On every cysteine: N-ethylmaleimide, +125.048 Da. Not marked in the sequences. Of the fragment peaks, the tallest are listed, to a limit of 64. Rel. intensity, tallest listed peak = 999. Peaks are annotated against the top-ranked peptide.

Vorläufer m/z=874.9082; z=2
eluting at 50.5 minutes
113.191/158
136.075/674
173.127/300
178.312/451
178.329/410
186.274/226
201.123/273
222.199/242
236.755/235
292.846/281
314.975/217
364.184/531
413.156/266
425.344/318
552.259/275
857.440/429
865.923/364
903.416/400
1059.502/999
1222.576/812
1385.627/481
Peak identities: imm. Y 136.075, a2 173.127, b2 201.123, b3 364.184, y8 903.416, y10 1059.502, y11 1222.576, y12 1385.627
Call: SLYYYGVQDAGEVER
Estimated confidence: highly likely
Formula: C78H113N19O27
Calculated monoisotopic mass: 1747.8053 Da
Error: -2.0 ppm
Intensity explained: 54%
Bond coverage: 5 of 14
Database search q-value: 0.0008
Neutral mass: 1747.802 Da

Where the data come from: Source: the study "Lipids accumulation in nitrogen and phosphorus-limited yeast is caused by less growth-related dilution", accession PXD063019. Organisms in this study: Yarrowia lipolytica and Rhodotorula toruloides. The digesting enzyme was trypsin. Spectra were acquired by HCD fragmentation.